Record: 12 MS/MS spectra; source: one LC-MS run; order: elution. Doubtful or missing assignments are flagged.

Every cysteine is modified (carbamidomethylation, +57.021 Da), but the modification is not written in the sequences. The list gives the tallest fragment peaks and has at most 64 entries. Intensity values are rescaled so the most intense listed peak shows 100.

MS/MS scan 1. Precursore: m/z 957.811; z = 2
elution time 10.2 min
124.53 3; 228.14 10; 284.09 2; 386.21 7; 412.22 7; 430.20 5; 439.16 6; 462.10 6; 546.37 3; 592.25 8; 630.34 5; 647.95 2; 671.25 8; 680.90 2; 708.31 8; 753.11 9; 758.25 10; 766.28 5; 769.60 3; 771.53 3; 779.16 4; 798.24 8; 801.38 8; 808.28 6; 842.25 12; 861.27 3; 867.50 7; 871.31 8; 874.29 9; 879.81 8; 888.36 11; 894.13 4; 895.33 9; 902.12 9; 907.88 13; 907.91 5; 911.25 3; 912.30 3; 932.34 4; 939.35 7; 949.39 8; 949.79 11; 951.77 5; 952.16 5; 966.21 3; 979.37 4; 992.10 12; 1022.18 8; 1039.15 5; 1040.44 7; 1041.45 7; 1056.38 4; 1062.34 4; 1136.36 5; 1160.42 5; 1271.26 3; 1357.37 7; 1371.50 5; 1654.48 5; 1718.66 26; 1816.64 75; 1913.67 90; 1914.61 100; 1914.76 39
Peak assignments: {"y5": 592.25, "y7 +S(+79.97)D": 874.29, "b4": 430.20, "b14": 1654.48, "y13-H3PO4++": 758.25, "y13-H2O++": 798.24, "b6-NH3": 671.25, "parent": 1914.61}
Top hit: SDVQEES(+79.97)EGS(+79.97)DTDDNK 0.55; else S(+79.97)DVQEESEGS(+79.97)DTDDNK 0.20; else S(+79.97)DVQEES(+79.97)EGSDTDDNK 0.10; else something else 0.15
Positional isomers that this scan does not fully resolve.
Observed mass: 1913.607 Da

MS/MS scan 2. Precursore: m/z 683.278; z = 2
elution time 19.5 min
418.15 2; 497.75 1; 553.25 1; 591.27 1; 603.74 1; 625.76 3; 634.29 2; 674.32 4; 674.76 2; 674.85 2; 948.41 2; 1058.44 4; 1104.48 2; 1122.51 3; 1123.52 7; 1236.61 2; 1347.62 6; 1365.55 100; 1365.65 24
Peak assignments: {"y2 +Y(+79.97)R": 418.15, "y9++": 625.76, "b8": 948.41, "parent-H3PO4++": 634.29, "parent-NH3++": 674.76, "parent": 1365.55}
Top hit: DREAFEAEY(+79.97)R 0.60; else something else 0.40
Observed mass: 1364.541 Da

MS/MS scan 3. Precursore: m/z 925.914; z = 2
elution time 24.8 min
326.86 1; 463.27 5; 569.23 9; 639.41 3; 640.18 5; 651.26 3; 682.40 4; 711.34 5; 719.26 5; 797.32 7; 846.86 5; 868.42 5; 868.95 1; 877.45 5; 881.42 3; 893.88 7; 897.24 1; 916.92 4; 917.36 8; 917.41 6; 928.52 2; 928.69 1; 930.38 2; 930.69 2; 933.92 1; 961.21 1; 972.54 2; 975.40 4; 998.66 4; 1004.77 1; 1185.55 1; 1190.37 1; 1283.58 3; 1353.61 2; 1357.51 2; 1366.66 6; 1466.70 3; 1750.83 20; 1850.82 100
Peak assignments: {"y5": 569.23, "y13": 1466.70, "b8": 975.40, "y11-NH3": 1185.55, "parent-H2O++": 916.92, "parent-NH3++": 917.41, "parent": 1850.82}
Top hit: HCSTYQPTPPLS(+79.97)PASK 0.40; else HCSTYQPTPPLSPAS(+79.97)K 0.20; else something else 0.40
Positional isomers that this scan does not fully resolve.
Observed mass: 1849.813 Da

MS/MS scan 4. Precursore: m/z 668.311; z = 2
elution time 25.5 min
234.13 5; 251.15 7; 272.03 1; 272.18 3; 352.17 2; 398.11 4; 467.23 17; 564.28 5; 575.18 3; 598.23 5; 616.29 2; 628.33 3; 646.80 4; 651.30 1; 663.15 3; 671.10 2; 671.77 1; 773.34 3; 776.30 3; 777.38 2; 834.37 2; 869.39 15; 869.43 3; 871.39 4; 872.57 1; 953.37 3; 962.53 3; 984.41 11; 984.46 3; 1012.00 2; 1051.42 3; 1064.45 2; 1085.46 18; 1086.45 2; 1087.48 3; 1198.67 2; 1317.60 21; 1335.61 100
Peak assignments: {"y7": 869.39, "y8 +D": 984.41, "y9 +T": 1085.46, "b2 +HL": 251.15, "b4 +TD": 467.23, "b5 +P": 564.28, "b6 +S": 651.30, "b9 +Y(+79.97)GI": 1064.45, "parent": 1335.61, "int. PSY(+79.97)GI": 598.23}
Top hit: HLTDPSY(+79.97)GIPR 0.99
Calculated monoisotopic mass: 1334.6020 Da
Matched intensity: 66%
Observed mass: 1334.607 Da

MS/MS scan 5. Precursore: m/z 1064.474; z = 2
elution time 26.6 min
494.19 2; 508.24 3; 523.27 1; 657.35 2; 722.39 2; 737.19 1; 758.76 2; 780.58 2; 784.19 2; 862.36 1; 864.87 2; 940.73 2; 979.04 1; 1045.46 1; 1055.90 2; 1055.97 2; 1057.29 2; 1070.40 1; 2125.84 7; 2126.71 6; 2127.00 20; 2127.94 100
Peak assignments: {"y6": 862.36, "b4": 508.24, "b6 +LT": 722.39, "parent-NH3++": 1055.97, "parent": 2127.94}
Top hit: LHEQLTESEQAAQCY(+79.97)IK 0.45; else LHEQLTES(+79.97)EQAAQCYIK 0.15; else something else 0.40
Positional isomers that this scan does not fully resolve.
Observed mass: 2126.933 Da

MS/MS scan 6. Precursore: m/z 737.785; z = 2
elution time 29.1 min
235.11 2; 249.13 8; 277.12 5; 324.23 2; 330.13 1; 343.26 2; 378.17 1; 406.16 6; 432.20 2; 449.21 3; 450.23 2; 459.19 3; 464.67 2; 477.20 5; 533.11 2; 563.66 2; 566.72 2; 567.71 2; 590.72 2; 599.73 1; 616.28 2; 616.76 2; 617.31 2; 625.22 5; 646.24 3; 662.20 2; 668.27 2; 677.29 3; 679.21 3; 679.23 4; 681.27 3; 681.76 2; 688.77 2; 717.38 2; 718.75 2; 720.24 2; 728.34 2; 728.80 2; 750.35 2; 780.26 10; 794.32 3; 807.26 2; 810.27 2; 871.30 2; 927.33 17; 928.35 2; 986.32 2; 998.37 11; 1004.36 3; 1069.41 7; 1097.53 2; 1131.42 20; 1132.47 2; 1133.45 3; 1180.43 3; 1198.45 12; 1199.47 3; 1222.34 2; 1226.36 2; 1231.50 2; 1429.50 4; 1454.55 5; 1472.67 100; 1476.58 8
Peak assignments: {"y4": 679.21, "y5 +T": 780.26, "y6 +F": 927.33, "y7 +A": 998.37, "y8 +A": 1069.41, "y9 +E": 1198.45, "y9++": 599.73, "b2 +FE": 277.12, "b3 +E": 406.16, "b4 +A": 477.20, "y4-NH3": 662.20, "y9-H2O": 1180.43, "y9-H2O++": 590.72, "b4-H2O": 459.19, "b6-H2O": 677.29, "a2": 249.13, "a3": 378.17, "int. CEY(+79.97)": 533.11}
Top hit: FEEAAFTCEY(+79.97)K 0.99
Calculated monoisotopic mass: 1473.5523 Da
Matched intensity: 31%
Observed mass: 1473.555 Da

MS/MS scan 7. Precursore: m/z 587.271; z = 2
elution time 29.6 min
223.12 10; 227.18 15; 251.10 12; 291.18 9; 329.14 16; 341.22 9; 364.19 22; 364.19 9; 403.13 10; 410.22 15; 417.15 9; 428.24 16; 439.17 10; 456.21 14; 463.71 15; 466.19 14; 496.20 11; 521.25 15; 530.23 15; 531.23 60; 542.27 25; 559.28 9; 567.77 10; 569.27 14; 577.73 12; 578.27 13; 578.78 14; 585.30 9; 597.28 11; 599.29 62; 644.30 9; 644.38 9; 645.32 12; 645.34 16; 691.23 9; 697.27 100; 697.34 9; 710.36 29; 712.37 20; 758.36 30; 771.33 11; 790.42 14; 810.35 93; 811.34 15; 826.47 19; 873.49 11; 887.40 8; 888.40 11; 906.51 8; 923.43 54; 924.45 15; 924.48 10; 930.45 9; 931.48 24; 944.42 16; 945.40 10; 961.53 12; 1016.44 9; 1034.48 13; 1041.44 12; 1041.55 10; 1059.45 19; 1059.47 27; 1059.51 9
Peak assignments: {"y3 +S(+79.97)PR": 439.17, "y6 +GNS": 697.27, "y7 +L": 810.35, "y8 +L": 923.43, "b2 +SY": 251.10, "b3 +L": 364.19, "y5-H3PO4": 542.27, "y6-H3PO4": 599.29, "y7-H3PO4": 712.37}
Top hit: SYLLGNSS(+79.97)PR 0.95; else SYLLGNS(+79.97)SPR 0.05
Positional isomers that this scan does not fully resolve.
Calculated monoisotopic mass: 1172.5227 Da
Matched intensity: 34%
Observed mass: 1172.527 Da

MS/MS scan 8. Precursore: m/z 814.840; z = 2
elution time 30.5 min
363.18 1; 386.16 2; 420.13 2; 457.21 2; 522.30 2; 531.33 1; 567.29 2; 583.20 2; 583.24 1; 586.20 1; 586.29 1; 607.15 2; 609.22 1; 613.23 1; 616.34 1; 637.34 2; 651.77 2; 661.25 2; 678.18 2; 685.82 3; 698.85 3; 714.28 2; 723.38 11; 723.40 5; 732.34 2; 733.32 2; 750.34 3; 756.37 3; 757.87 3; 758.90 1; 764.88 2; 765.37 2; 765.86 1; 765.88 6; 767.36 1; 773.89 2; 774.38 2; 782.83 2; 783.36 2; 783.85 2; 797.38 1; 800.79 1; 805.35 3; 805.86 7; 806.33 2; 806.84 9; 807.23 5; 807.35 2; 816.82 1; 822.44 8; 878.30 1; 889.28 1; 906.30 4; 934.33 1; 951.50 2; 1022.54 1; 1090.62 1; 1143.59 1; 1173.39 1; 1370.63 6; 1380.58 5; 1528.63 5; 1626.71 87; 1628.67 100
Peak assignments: {"y4": 522.30, "y6 +SN": 723.38, "y7 +V": 822.44, "y8 +E": 951.50, "y9 +A": 1022.54, "y11 +DY(+79.97)": 1380.58, "b4": 607.15, "b5 +A": 678.18, "b6 +E": 807.23, "b7 +V": 906.30, "a7": 878.30, "parent-H3PO4++": 765.86, "parent-NH3++": 806.33, "parent": 1628.67}
Top hit: TM(+15.99)DY(+79.97)AEVSNTFVR 0.90
Calculated monoisotopic mass: 1627.6589 Da
Matched intensity: 43%
Observed mass: 1627.665 Da

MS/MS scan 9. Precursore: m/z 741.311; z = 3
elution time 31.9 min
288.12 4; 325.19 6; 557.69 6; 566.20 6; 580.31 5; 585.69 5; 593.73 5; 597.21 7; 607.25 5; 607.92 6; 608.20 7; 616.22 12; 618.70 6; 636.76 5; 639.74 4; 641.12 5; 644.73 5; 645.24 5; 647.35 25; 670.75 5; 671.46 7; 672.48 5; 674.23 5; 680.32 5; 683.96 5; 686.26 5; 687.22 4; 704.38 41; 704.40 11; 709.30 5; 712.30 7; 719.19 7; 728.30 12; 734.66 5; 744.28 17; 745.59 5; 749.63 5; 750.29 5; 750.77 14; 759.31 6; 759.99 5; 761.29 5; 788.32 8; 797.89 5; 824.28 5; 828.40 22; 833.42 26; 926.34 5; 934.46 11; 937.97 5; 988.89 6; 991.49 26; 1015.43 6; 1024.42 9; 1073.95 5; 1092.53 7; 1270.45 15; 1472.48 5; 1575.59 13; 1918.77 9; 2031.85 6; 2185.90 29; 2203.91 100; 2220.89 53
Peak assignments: {"y5": 647.35, "y6 +G": 704.38, "y7 +E": 833.42, "y8 +T": 934.46, "y9 +G": 991.49, "y10 +T": 1092.53, "b10++": 616.22, "b11++ +G": 644.73, "b14 +TEG": 1575.59, "b17 +PFV": 1918.77, "b18++ +E": 1024.42, "y17-H2O++": 1015.43, "b11-H2O": 1270.45, "b12-H2O++": 686.26, "b13-H2O++": 750.77}
Top hit: SSSSY(+79.97)HTWNTGTEGPFVER 0.60; else SSSS(+79.97)YHTWNTGTEGPFVER 0.05; else SSS(+79.97)SYHTWNTGTEGPFVER 0.05; else SSSSYHT(+79.97)WNTGTEGPFVER 0.05; else something else 0.25
Positional isomers that this scan does not fully resolve.
Observed mass: 2220.911 Da

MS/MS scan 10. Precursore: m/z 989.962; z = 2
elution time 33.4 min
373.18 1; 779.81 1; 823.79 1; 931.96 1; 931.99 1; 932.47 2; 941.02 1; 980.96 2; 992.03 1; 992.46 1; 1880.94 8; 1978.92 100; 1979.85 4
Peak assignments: {"b3 +SER": 373.18, "parent-H2O++": 980.96, "parent": 1978.92}
Top hit: SERPPTILMTEEPSS(+79.97)PK 0.40; else SERPPTILMTEEPS(+79.97)SPK 0.10; else something else 0.50
Positional isomers that this scan does not fully resolve.
Observed mass: 1977.909 Da

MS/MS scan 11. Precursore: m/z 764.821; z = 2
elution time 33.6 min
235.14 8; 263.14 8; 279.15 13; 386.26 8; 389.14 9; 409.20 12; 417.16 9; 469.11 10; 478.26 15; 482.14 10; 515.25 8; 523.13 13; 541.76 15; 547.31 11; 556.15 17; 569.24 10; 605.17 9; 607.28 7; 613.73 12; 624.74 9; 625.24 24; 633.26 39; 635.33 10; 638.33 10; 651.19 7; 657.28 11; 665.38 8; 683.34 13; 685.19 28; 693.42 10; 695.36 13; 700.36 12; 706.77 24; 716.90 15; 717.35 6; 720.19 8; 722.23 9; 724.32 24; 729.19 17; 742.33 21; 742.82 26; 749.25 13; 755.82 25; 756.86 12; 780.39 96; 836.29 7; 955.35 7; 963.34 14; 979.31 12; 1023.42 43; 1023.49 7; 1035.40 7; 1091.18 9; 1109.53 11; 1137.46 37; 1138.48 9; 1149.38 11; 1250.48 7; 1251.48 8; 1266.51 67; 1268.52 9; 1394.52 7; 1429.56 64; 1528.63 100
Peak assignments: {"y6": 780.39, "y7 +Y(+79.97)": 1023.42, "y8 +N": 1137.46, "y8++": 569.24, "y9 +E": 1266.51, "y10 +Y": 1429.56, "b2 +VY": 263.14, "b5 +ENY(+79.97)": 749.25, "b6 +S": 836.29, "y9-H2O++": 624.74, "y9-NH3++": 625.24, "y10-NH3++": 706.77, "a2": 235.14, "parent-H2O++": 755.82, "parent": 1528.63}
Top hit: VYENY(+79.97)SFEELR 0.99
Calculated monoisotopic mass: 1527.6283 Da
Matched intensity: 47%
Observed mass: 1527.627 Da

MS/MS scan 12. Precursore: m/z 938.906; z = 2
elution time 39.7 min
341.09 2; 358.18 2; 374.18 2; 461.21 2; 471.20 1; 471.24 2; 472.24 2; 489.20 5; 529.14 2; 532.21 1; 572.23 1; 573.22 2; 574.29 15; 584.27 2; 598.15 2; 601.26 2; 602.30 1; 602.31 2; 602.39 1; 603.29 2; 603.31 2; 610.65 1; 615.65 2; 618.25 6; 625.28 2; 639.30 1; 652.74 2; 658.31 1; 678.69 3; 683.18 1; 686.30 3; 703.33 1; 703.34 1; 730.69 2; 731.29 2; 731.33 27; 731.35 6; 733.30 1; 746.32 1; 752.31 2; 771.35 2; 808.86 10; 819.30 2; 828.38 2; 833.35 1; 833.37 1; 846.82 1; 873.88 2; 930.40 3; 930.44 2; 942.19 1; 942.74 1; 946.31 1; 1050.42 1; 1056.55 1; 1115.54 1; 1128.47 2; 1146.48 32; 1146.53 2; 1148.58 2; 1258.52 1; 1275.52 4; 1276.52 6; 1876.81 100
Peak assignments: {"y6": 746.32, "y7 +S": 833.35, "y10 +PDT": 1146.48, "y11 +E": 1275.52, "y14++ +LDL": 808.86, "b3 +MEL": 374.18, "b4 +D": 489.20, "b5 +L": 602.30, "b6 +E": 731.33, "b7 +P": 828.38, "y10-H2O": 1128.47, "y12-NH3++": 686.30, "b5-H2O": 584.27, "a4": 461.21, "a5": 574.29, "parent-NH3++": 930.40, "parent": 1876.81, "int. ELDL": 471.24, "y11 isotope": 1276.52}
Top hit: MELDLEPDTSY(+79.97)GGTLR 0.85; else MELDLEPDTSYGGT(+79.97)LR 0.10
Positional isomers that this scan does not fully resolve.
Calculated monoisotopic mass: 1875.7962 Da
Matched intensity: 72%
Observed mass: 1875.797 Da

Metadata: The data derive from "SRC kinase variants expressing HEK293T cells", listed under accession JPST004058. Organism(s): Homo sapiens. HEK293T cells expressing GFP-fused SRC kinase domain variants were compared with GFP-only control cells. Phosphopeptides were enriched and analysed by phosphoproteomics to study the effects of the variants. The sample: strain: HEK293T; material: cell lysate; extract: TiO2 phosphopeptide enrichment. The protease used was trypsin.